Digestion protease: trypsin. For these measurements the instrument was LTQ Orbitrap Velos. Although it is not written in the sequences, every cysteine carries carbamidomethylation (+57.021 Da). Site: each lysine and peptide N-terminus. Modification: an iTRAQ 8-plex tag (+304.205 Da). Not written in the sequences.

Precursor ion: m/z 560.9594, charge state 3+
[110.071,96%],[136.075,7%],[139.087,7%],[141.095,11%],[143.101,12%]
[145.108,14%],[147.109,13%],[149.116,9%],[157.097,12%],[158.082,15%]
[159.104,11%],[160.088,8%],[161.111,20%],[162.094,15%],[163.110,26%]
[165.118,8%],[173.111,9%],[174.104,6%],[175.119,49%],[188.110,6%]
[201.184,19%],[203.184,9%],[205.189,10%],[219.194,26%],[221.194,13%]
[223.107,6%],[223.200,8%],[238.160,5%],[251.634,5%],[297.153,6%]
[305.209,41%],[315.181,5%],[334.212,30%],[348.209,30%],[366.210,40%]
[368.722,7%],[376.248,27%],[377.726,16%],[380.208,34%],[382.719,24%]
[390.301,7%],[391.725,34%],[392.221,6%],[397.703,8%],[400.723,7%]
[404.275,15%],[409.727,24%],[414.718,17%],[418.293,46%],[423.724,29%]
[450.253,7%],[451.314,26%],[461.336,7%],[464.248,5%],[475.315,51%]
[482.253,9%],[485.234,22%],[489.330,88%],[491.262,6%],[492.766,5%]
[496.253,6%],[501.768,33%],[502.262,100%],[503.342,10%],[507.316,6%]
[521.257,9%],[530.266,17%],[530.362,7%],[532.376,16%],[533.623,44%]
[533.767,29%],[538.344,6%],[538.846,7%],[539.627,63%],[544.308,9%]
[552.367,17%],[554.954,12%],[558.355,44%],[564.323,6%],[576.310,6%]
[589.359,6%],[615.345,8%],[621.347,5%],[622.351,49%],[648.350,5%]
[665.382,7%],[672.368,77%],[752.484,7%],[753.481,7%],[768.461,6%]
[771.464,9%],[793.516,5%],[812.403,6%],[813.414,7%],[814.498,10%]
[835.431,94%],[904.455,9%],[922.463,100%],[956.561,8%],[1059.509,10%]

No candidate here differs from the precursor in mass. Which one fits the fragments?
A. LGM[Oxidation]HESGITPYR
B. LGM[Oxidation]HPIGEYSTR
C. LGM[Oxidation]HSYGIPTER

The answer is C, LGM[Oxidation]HSYGIPTER.

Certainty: 0.99
Peak identities:
- 110.071: immonium H
- 136.075: immonium Y
- 175.119: y1
- 251.634: y4++
- 380.208: b4++
- 390.301: a1
- 414.718: b5-H2O++
- 418.293: b1
- 423.724: b5++
- 475.315: b2
- 485.234: y4-NH3
- 496.253: b6-H2O++
- 502.262: y4
- 521.257: y9-H2O++
- 530.266: y9++
- 533.767: b7++
- 539.627: parent-CH4SO+++
- 554.954: parent-H2O+++
- 558.355: b3-CH4SO
- 615.345: y5
- 622.351: b3
- 672.368: y6
- 835.431: y7
- 904.455: y8-H2O
- 922.463: y8
- 1059.509: y9